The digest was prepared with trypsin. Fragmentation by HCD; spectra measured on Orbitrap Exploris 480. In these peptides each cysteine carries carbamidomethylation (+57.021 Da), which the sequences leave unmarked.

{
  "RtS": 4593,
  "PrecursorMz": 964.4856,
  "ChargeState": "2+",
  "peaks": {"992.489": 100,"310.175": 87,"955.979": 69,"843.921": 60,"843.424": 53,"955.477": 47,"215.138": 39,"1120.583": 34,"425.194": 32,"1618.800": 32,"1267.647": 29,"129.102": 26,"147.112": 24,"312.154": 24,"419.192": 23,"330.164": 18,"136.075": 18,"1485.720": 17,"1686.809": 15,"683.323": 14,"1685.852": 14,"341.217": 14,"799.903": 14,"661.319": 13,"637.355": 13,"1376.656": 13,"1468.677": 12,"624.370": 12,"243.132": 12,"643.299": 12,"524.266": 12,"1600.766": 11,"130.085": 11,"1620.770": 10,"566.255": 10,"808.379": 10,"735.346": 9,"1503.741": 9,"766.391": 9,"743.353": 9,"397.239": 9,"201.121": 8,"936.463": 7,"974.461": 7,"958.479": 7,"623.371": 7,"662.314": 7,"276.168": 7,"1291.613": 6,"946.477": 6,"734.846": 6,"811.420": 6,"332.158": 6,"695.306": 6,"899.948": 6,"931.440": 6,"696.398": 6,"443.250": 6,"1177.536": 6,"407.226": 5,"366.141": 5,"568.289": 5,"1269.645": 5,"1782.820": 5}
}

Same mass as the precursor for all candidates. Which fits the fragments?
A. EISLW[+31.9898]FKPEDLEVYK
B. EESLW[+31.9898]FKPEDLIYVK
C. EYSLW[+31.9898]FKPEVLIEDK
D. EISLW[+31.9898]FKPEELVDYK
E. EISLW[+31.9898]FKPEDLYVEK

Answer: D
b and y ion matches: 17 for A, 1 for B, 1 for C, 20 for D and 15 for E.

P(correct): 0.90
Identified fragments: 129.102: y1-H2O, 130.085: y1-NH3, 136.075: imm. Y, 147.112: y1, 201.121: internal IS, 215.138: a2, 243.132: b2, 276.168: internal FK, 310.175: y2, 312.154: b3-H2O, 330.164: b3, 332.158: internal LW[+31.9898], 366.141: internal W[+31.9898]F, 419.192: internal SLW[+31.9898], 443.250: b4, 524.266: y4, 566.255: internal SLW[+31.9898]F, 637.355: y5, 643.299: b5-H2O, 661.319: b5, 683.323: internal PEELVD, 734.846: y11-NH3^2+, 735.346: y11-NH3^2+ 13C, 743.353: y11^2+, 766.391: y6, 799.903: y12^2+, 808.379: b6, 843.424: y13^2+, 843.921: y13^2+ 13C, 955.477: p-H2O^2+, 955.979: p-NH3^2+, 992.489: y8, 1120.583: y9, 1267.647: y10, 1291.613: b10, 1468.677: y11-NH3, 1485.720: y11, 1600.766: b13-H2O, 1618.800: b13, 1685.852: y13